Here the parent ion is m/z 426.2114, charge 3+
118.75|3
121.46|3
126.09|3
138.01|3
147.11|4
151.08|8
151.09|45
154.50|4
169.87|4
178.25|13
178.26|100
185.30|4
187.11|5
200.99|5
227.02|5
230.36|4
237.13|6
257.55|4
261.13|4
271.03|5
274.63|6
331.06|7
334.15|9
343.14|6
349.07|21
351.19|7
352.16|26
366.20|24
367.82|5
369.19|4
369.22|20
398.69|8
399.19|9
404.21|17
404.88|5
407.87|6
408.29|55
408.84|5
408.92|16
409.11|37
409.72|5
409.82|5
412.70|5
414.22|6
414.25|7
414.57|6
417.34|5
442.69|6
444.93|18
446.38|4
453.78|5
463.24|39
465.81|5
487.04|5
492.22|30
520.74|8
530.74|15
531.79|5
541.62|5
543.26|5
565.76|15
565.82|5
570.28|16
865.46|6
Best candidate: HVDSHGHNVFK [very strong]
Chemical formula: C56H81N19O16 | Monoisotopic mass: 1275.6109 Da | Mass error: +1.2 ppm | Explained intensity: 22% | Bond coverage: 7 of 10 | Neutral mass: 1275.612 Da | Residues whose order the peaks leave open: S4-H5, G6-N8
Annotation: y(1) = 147.11, b(2) = 237.13, b(3)-H2O = 334.15, y(6)++ = 351.19, b(3) = 352.16, b(8)++ = 442.69, y(8)++ = 463.24, b(9)++ = 492.22, y(9)++ = 520.74, b(10)++ = 565.76, y(10)++ = 570.28

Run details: This one is from Homo sapiens. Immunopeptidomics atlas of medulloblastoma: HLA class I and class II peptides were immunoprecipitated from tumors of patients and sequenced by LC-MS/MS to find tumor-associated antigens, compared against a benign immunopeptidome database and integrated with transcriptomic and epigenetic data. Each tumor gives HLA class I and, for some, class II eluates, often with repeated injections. Sample conditions: material: brain tumor tissue; clinical group: medulloblastoma; extract: HLA class I immunoprecipitation (W6/32). Data were acquired on peptides that had not been treated with a protease. The peptide ions were fragmented by CID; the mass spectrometer was Orbitrap Fusion Lumos.